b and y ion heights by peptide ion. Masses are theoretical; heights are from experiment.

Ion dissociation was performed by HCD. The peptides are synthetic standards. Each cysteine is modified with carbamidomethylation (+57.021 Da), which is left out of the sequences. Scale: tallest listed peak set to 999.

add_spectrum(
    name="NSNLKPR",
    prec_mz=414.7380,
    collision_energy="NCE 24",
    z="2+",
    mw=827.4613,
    ms2=[(357.72, 999, "y6²⁺"), (272.17, 747, "y2"), (627.39, 598, "y5"), (400.27, 543, "y3"), (202.08, 503, "b2"), (314.20, 428, "y5²⁺"), (513.35, 416, "y4"), (316.13, 204, "b3"), (429.21, 192, "b4"), (714.43, 145, "y6"), (175.12, 66, "y1"), (257.18, 18, "y4²⁺")]
)

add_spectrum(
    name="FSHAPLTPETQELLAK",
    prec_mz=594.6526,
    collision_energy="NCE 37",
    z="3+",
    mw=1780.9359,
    ms2=[(443.20, 999, "b4"), (372.17, 859, "b3"), (802.47, 556, "y7"), (147.11, 438, "y1"), (218.15, 415, "y2"), (331.23, 357, "y3"), (931.51, 334, "y8"), (1028.56, 304, "y9"), (444.32, 265, "y4"), (514.78, 260, "y9²⁺"), (573.36, 254, "y5"), (754.39, 202, "b7"), (540.26, 184, "b5"), (701.42, 153, "y6"), (270.63, 77, "b5²⁺"), (377.70, 76, "b7²⁺"), (235.11, 65, "b2")]
)

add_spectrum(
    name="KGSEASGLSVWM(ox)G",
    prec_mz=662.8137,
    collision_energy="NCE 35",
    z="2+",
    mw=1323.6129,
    ms2=[(223.07, 999, "y2"), (916.47, 878, "b10"), (817.41, 434, "b9"), (409.15, 347, "y3"), (730.37, 319, "b8"), (1102.55, 169, "b11"), (617.29, 146, "b7"), (473.24, 138, "b5"), (560.27, 130, "b6"), (402.20, 119, "b4"), (409.21, 89, "b9²⁺"), (186.12, 78, "b2"), (273.16, 75, "b3"), (551.78, 70, "b11²⁺")]
)

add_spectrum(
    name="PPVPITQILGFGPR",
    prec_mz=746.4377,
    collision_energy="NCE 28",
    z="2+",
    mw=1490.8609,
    ms2=[(294.18, 999, "b3"), (1198.69, 941, "y11"), (599.85, 495, "y11²⁺"), (697.91, 203, "y13²⁺"), (649.39, 144, "y12²⁺"), (195.11, 131, "b2"), (988.56, 115, "y9"), (533.28, 91, "y5"), (1297.76, 87, "y12"), (646.37, 58, "y6"), (759.45, 56, "y7"), (504.32, 54, "b5"), (887.51, 52, "y8"), (1394.82, 46, "y13"), (1101.64, 38, "y10"), (391.23, 37, "b4"), (329.19, 37, "y3"), (175.12, 28, "y1"), (605.37, 26, "b6"), (846.51, 23, "b8"), (959.59, 22, "b9"), (733.42, 20, "b7"), (476.26, 17, "y4")]
)

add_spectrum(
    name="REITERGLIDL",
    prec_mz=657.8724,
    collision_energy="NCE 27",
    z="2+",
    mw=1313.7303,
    ms2=[(592.33, 999, "b10²⁺"), (629.33, 60, "b5"), (534.81, 54, "b9²⁺"), (393.22, 44, "b6²⁺"), (686.42, 39, "y6"), (1158.64, 28, "y10"), (247.13, 24, "y2"), (1029.59, 19, "y9"), (286.15, 15, "b2"), (478.27, 15, "b8²⁺"), (785.43, 13, "b6"), (916.51, 10, "y8"), (132.10, 10, "y1"), (399.24, 7, "b3"), (360.21, 7, "y3")]
)

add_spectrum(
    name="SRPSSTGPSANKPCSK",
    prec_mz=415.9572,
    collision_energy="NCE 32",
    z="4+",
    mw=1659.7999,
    ms2=[(491.23, 999, "y4"), (446.22, 451, "y8²⁺"), (147.11, 354, "y1"), (523.26, 317, "y10²⁺"), (494.75, 286, "y9²⁺"), (428.23, 267, "b4"), (394.18, 210, "y3"), (804.40, 204, "y7"), (244.14, 201, "b2"), (515.26, 186, "b5"), (234.14, 182, "y2"), (402.71, 170, "y7²⁺"), (891.44, 165, "y8"), (330.17, 161, "y9³⁺"), (673.33, 149, "b7"), (733.37, 148, "y6"), (619.32, 147, "y5"), (246.12, 139, "y4²⁺")]
)

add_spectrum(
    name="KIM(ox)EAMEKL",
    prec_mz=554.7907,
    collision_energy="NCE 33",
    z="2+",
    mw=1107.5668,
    ms2=[(849.38, 999, "b7"), (260.20, 681, "y2"), (720.34, 636, "b6"), (867.40, 431, "y7"), (589.30, 331, "b5"), (980.48, 158, "y8"), (132.10, 143, "y1"), (518.26, 142, "b4"), (591.32, 127, "y5"), (242.19, 123, "b2"), (389.24, 118, "y3"), (977.48, 81, "b8"), (520.28, 80, "y4"), (489.24, 30, "b8²⁺"), (490.74, 28, "y8²⁺"), (295.15, 26, "b5²⁺")]
)

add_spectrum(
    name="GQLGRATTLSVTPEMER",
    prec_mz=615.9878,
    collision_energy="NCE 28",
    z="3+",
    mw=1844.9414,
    ms2=[(661.30, 999, "y5"), (762.35, 522, "y6"), (331.15, 436, "y5²⁺"), (948.45, 265, "y8"), (861.41, 214, "y7"), (985.54, 193, "b10"), (830.94, 177, "y15²⁺"), (186.09, 167, "b2"), (593.33, 161, "b12²⁺"), (785.43, 160, "b8"), (1084.61, 129, "b11"), (175.12, 124, "y1"), (898.51, 76, "b9"), (381.68, 69, "y6²⁺"), (493.27, 62, "b10²⁺"), (774.40, 62, "y14²⁺"), (435.20, 59, "y3"), (299.17, 41, "b3")]
)

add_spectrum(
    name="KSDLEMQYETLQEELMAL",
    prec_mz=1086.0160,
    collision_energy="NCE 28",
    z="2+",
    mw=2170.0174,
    ms2=[(862.89, 999, "b14²⁺"), (798.37, 590, "b13²⁺"), (919.43, 406, "b15²⁺"), (832.39, 359, "b7"), (573.29, 232, "b5"), (733.85, 226, "b12²⁺"), (1124.49, 221, "b9"), (704.33, 221, "b6"), (1338.62, 196, "b11"), (334.18, 192, "y3"), (995.45, 177, "b8"), (203.14, 138, "y2"), (1225.54, 114, "b10"), (984.95, 103, "b16²⁺"), (833.41, 96, "y7"), (444.25, 94, "b4"), (613.27, 84, "b10²⁺"), (669.82, 81, "b11²⁺"), (1020.47, 77, "b17²⁺"), (1339.65, 67, "y11"), (447.26, 63, "y4"), (705.35, 56, "y6"), (1466.68, 45, "b12"), (331.16, 42, "b3"), (132.10, 27, "y1"), (1467.70, 23, "y12"), (576.31, 15, "y5"), (216.13, 14, "b2")]
)

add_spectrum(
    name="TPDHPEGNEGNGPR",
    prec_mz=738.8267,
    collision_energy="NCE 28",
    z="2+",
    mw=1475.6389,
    ms2=[(1026.46, 999, "y10"), (582.26, 659, "y11²⁺"), (451.19, 495, "b4"), (639.78, 312, "y12²⁺"), (688.30, 168, "y13²⁺"), (513.73, 111, "y10²⁺"), (929.41, 61, "y9"), (500.26, 42, "y5"), (314.13, 39, "b3")]
)